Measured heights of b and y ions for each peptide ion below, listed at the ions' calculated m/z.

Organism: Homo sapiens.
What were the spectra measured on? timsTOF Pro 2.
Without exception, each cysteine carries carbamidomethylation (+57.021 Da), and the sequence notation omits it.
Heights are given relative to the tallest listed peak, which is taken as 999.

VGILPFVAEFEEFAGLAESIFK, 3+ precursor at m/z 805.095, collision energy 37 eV
<pre>
- 407.265/794 y(3)
- 623.340/687 y(5)
- 627.386/624 b(6)
- 694.377/482 y(6)
- 726.455/749 b(7)
- 864.483/794 y(8)
- 926.535/616 b(9)
- 1016.009/999 y(18)^2+
- 1331.688/490 b(12)
</pre>

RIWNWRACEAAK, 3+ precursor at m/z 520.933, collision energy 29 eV
<pre>
- 289.187/173 y(3)
- 418.230/201 y(4)
- 570.315/295 b(4)
- 572.285/242 b(8)^2+
- 636.806/999 b(9)^2+
- 646.304/305 y(10)^2+
- 649.297/126 y(6)
- 672.325/481 b(10)^2+
- 707.844/569 b(11)^2+
- 756.394/236 b(5)
- 1105.521/317 y(9)
- 1291.600/138 y(10)
</pre>

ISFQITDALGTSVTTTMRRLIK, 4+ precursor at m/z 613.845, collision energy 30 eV
<pre>
- 476.250/248 b(4)
- 509.813/524 y(8)^2+
- 560.337/273 y(9)^2+
- 589.334/110 b(5)
- 609.871/116 y(10)^2+
- 653.387/423 y(11)^2+
- 690.382/300 b(6)
- 703.911/380 y(12)^2+
- 732.422/999 y(13)^2+
- 788.964/405 y(14)^2+
- 805.409/260 b(7)
- 876.446/251 b(8)
- 881.996/340 y(16)^2+
- 932.520/276 y(17)^2+
- 1046.552/165 b(10)
- 1053.091/300 y(19)^2+
</pre>

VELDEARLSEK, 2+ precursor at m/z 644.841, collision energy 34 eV
<pre>
- 276.155/345 y(2)
- 363.187/981 y(3)
- 457.229/999 b(4)
- 476.271/734 y(4)
- 703.410/742 y(6)
- 813.410/583 b(7)
- 832.452/699 y(7)
- 926.494/893 b(8)
- 947.479/990 y(8)
- 1013.526/477 b(9)
- 1060.563/583 y(9)
- 1142.569/866 b(10)
- 1189.606/274 y(10)
</pre>

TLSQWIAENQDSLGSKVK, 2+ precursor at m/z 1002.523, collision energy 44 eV
<pre>
- 616.309/505 b(5)
- 631.414/956 y(6)
- 729.393/634 b(6)
- 833.473/247 y(8)
- 961.531/892 y(9)
- 1204.617/580 y(11)
- 1275.654/644 y(12)
- 1388.738/999 y(13)
</pre>

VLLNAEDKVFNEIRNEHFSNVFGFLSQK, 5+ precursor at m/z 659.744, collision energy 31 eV
<pre>
- 326.244/960 b(3)
- 362.203/854 y(3)
- 475.287/378 y(4)
- 511.324/766 b(5)
- 622.338/989 b(11)^2+
- 622.356/611 y(5)
- 640.366/553 b(6)
- 679.377/999 y(6)
- 705.862/979 y(12)^2+
- 826.446/475 y(7)
- 883.488/892 b(8)
- 925.514/669 y(8)
- 1039.557/669 y(9)
- 1085.058/534 b(18)^2+
- 1126.589/456 y(10)
- 1157.074/708 y(19)^2+
- 1185.595/669 b(20)^2+
</pre>

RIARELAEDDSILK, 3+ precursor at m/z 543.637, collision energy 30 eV
<pre>
- 249.169/41 b(4)^2+
- 260.197/178 y(2)
- 270.192/40 b(2)
- 313.690/44 b(5)^2+
- 341.230/50 b(3)
- 370.232/66 b(6)^2+
- 373.281/74 y(3)
- 405.751/23 b(7)^2+
- 410.208/55 y(7)^2+
- 460.313/64 y(4)
- 470.272/78 b(8)^2+
- 497.331/36 b(4)
- 527.786/120 b(9)^2+
- 575.340/36 y(5)
- 585.299/640 b(10)^2+
- 628.815/389 b(11)^2+
- 680.359/60 y(12)^2+
- 685.357/999 b(12)^2+
- 690.367/97 y(6)
- 736.901/67 y(13)^2+
- 739.457/29 b(6)
- 741.899/272 b(13)^2+
- 810.494/26 b(7)
- 819.409/57 y(7)
- 890.447/66 y(8)
- 939.537/4 b(8)
- 1003.531/31 y(9)
- 1132.573/36 y(10)
- 1169.591/17 b(10)
- 1256.623/10 b(11)
- 1369.707/20 b(12)
</pre>

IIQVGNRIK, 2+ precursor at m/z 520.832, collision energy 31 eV
<pre>
- 355.234/573 b(3)
- 416.298/330 y(3)
- 454.302/256 b(4)
- 511.324/276 b(5)
- 530.341/123 y(4)
- 587.362/999 y(5)
- 686.431/893 y(6)
- 781.468/220 b(7)
- 814.489/966 y(7)
- 894.552/290 b(8)
- 927.573/556 y(8)
</pre>

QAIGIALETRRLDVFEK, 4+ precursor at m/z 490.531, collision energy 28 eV
<pre>
- 313.187/653 b(3)
- 423.224/555 y(3)
- 522.292/620 y(4)
- 554.330/405 b(6)
- 582.330/163 y(9)^2+
- 637.319/712 y(5)
- 646.852/797 y(10)^2+
- 661.899/673 b(12)^2+
- 703.394/999 y(11)^2+
- 738.912/385 y(12)^2+
- 795.454/627 y(13)^2+
- 796.456/131 b(8)
- 823.965/810 y(14)^2+
</pre>

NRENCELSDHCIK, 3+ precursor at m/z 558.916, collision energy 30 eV
<pre>
- 200.601/47 b(3)^2+
- 271.151/430 b(2)
- 279.147/699 y(4)^2+
- 380.176/999 y(6)^2+
- 400.194/492 b(3)
- 402.159/626 b(6)^2+
- 420.228/114 y(3)
- 436.718/575 y(7)^2+
- 514.237/533 b(4)
- 557.286/435 y(4)
- 628.260/621 b(10)^2+
- 638.276/528 y(10)^2+
- 672.313/647 y(5)
- 674.267/424 b(5)
- 708.275/388 b(11)^2+
- 759.345/559 y(6)
- 803.310/621 b(6)
- 872.429/409 y(7)
- 916.394/409 b(7)
- 1001.472/259 y(8)
</pre>

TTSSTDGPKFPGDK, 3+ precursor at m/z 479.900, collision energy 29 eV
<pre>
- 319.161/660 y(3)
- 416.214/291 y(4)
- 423.229/981 y(8)^2+
- 480.743/152 y(9)^2+
- 531.267/704 y(10)^2+
- 560.269/495 b(11)^2+
- 563.282/395 y(5)
- 574.783/513 y(11)^2+
- 618.299/621 y(12)^2+
- 668.823/999 y(13)^2+
- 691.377/469 y(6)
- 788.430/434 y(7)
- 845.452/348 y(8)
- 960.479/434 y(9)
- 1022.479/369 b(10)
- 1061.526/182 y(10)
- 1148.558/230 y(11)
</pre>

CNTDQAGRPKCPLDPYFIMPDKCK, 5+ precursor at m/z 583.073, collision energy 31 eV
<pre>
- 275.081/473 b(2)
- 307.143/455 y(2)
- 376.129/389 b(3)
- 435.238/340 y(3)
- 491.155/358 b(4)
- 519.759/553 y(8)^2+
- 550.265/336 y(4)
- 619.214/261 b(5)
- 644.780/637 b(11)^2+
- 647.318/999 y(5)
- 649.817/800 y(10)^2+
- 763.873/645 y(12)^2+
- 778.359/314 y(6)
- 807.362/486 b(14)^2+
- 855.888/389 b(15)^2+
- 891.443/407 y(7)
- 903.374/358 b(8)
- 937.420/150 b(16)^2+
- 1010.954/424 b(17)^2+
- 1038.511/398 y(8)
- 1111.550/115 y(18)^2+
- 1201.574/455 y(9)
- 1413.654/195 y(11)
- 1613.716/146 b(14)
</pre>

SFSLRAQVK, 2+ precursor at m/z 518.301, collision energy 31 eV
<pre>
- 235.108/342 b(2)
- 322.140/190 b(3)
- 374.240/308 y(3)
- 445.277/187 y(4)
- 591.325/438 b(5)
- 601.378/387 y(5)
- 662.362/181 b(6)
- 714.462/393 y(6)
- 790.421/999 b(7)
- 801.494/879 y(7)
- 889.489/431 b(8)
- 948.562/149 y(8)
</pre>

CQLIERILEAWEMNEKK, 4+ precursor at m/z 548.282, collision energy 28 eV
<pre>
- 275.208/400 y(2)
- 289.096/754 b(2)
- 518.293/480 y(4)
- 578.313/788 b(9)^2+
- 613.832/537 b(10)^2+
- 639.313/999 y(10)^2+
- 644.307/468 b(5)
- 649.334/817 y(5)
- 706.871/588 b(11)^2+
- 778.376/411 y(6)
- 800.408/394 b(6)
- 913.492/240 b(7)
- 1035.493/508 y(8)
- 1412.735/126 b(11)
</pre>